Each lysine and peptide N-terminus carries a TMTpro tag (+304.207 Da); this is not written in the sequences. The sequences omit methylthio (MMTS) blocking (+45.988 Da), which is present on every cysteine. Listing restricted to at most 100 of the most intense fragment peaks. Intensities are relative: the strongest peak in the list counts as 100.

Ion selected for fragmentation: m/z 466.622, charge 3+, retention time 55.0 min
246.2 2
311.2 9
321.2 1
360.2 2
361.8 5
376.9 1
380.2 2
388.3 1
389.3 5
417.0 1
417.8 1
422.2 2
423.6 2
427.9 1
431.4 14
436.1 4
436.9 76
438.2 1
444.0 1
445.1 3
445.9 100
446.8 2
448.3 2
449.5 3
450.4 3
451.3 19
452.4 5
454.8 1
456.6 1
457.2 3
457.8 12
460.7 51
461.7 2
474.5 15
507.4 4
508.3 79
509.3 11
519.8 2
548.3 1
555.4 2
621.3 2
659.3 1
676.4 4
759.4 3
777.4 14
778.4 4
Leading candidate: ELETLGK (strong, 90%)
Elemental formula: C50[13C]14H110N10[15N]4O19 | Calculated mass: 1396.8423 Da | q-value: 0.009 | Protein match: rRNA-processing protein UTP23 homolog (UTP23, Q9BRU9) | Residues: 68-74 | Protein's organism: Homo sapiens | Order not shown by the fragments: E1-E3
Peak labels: 311.2 is y3++ | 361.8 is y4++ | 389.3 is b4++ | 436.9 is b5-H2O++ | 445.9 is b5++ | 451.3 is y1 | 452.4 is y1 isotope | 460.7 is precursor-H2O+++ | 474.5 is b6++ or y6-NH3++ | 508.3 is y2 | 509.3 is y2 isotope | 621.3 is y3 | 676.4 is b3 | 759.4 is b4-H2O | 777.4 is b4 | 778.4 is b4 isotope

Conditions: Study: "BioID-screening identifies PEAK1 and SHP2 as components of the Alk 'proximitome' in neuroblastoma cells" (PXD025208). The biological material was derived from Homo sapiens. Sample conditions: strain: neuroblastoma cell line expressing inducible ALK-BirA*; material: cells; extract: streptavidin pull-down of biotinylated proteins. The digest was prepared with trypsin. The peptide ions were fragmented by CID; the mass spectrometer was Orbitrap Fusion Lumos. Fragment m/z values are accurate only to about 0.5.